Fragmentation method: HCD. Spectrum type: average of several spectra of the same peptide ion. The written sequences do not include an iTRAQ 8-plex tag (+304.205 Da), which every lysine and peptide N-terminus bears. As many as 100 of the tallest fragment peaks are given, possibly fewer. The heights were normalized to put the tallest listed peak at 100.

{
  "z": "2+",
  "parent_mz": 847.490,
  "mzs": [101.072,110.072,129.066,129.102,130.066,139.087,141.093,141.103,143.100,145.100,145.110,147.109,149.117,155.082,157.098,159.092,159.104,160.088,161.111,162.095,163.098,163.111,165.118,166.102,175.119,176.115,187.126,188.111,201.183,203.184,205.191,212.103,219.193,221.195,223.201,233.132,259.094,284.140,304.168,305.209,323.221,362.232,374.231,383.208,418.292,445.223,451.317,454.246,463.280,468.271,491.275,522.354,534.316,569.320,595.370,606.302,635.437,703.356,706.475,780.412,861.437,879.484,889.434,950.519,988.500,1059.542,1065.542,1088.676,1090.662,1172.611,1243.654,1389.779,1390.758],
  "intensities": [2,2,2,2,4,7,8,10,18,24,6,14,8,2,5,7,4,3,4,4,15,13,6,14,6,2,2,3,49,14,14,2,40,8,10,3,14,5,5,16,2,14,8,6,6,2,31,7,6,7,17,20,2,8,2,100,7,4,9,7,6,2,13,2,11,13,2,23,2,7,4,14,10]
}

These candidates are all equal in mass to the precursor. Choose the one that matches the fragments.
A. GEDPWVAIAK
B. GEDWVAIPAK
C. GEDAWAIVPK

Result: A, GEDPWVAIAK. Matched b and y ions by option: 14 for A, 8 for B and 6 for C.

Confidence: secure
Peak labels:
159.092 imm. W
305.209 whole tag
362.232 b1
383.208 internal PWV
451.317 y1
454.246 internal PWVA
463.280 a2
491.275 b2
522.354 y2
606.302 b3
635.437 y3
703.356 b4
706.475 y4
861.437 a5
889.434 b5
988.500 b6
1059.542 b7
1088.676 y7
1172.611 b8
1243.654 b9